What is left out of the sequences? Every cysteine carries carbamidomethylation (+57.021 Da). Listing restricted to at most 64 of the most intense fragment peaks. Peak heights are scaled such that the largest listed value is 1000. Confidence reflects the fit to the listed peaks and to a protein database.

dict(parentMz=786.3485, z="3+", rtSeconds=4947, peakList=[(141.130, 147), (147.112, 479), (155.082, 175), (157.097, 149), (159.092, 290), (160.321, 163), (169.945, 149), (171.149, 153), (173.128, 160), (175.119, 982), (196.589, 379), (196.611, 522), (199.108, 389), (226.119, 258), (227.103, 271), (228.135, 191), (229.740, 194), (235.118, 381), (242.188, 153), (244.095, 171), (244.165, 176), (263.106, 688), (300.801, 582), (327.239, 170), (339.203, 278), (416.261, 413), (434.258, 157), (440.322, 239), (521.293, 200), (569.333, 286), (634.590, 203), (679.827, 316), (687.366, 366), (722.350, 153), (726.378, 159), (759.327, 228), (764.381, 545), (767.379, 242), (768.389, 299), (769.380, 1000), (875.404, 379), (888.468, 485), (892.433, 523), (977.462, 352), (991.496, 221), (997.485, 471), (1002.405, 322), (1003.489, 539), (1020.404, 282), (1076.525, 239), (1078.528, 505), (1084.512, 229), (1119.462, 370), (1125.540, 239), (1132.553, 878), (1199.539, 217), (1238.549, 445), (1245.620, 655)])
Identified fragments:
- y1 +K, 147.11
- y4 +SSL, 434.26
- y5 +S, 521.29
- y7 +NE, 764.38
- y8 +Q, 892.43
- y9 +V, 991.50
- y10 +S, 1078.53
- y11 +C, 1238.55
- b6, 759.33
- b8 +CT, 1020.40
- b9 +V, 1119.46
- y8-NH3, 875.40
- b8-H2O, 1002.41
- imm(W), 159.09
Suggested sequence: KEGEWECTVCSVQNESSSLK [confident]
PTMs: only the fixed ones | Chemical formula: C96H153N27O38S2 | Monoisotopic mass: 2356.0311 Da | Mass error: -3.2 ppm | Intensity explained: 25% | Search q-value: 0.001 | From protein: E3 SUMO-protein ligase RanBP2 (Ranbp2, A0A8I5YC36) | Protein positions: 1655-1674 | Protein's organism: Rattus norvegicus | Observed mass: 2356.024 Da

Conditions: The sample under study is from Rattus norvegicus. The digestion used trypsin. Fragment spectra were generated by HCD and measured on Q Exactive.